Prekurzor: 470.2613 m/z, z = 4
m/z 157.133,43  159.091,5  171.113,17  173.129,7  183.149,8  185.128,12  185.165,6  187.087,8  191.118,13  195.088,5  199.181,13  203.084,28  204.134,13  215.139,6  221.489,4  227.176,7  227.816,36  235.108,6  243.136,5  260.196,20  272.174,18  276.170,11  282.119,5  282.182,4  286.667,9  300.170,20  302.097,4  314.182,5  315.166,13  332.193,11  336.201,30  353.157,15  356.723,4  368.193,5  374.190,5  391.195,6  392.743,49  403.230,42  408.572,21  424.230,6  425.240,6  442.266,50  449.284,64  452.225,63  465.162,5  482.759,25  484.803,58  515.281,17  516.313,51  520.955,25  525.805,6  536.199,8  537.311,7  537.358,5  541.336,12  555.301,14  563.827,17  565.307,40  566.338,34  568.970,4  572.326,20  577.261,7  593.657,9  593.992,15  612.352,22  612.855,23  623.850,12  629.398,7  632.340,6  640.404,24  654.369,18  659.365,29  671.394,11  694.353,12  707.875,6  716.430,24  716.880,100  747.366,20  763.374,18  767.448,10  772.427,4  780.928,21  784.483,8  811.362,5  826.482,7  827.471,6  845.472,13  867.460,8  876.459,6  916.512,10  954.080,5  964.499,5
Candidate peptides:
* VAFKDADYALLVGSRPR (99%)
Modifications: none
Formula: C85H136N24O24
Share of listed intensity explained: 48%
Bonds covered: 13 of 16
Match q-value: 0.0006
Neutral mass: 1877.016 Da
Stretches of unproven order: G13-R15, P16-R17
Peak labels:
int(AL-CO) 157.133
b2 171.113
int(AL) 185.128
int(LL-CO) 199.181
int(LL) 227.176
int(YA) 235.108
y2 272.174
int(FK) 276.170
y5^2 286.667
b3-H2O 300.170
int(DAD) 302.097
int(KDA) 315.166
y6^2 336.201
b7^2 374.190
int(FKD) 391.195
y7^2 392.743
y8^2 449.284
int(DADY) 465.162
y9^2 484.803
y14^3 520.955
y5-NH3 555.301
y10^2 566.338
y5 572.326
y16^3 593.657
y16^3 13C 593.992
y11^2 623.850
b6 632.340
y6-NH3 654.369
y12^2 659.365
y6 671.394
y13-H2O^2 707.875
y13^2 716.880
b7 747.366
y7-NH3 767.448
y14^2 780.928
y7 784.483

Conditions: The protease here was trypsin. Acquisition was done on Orbitrap Exploris 240.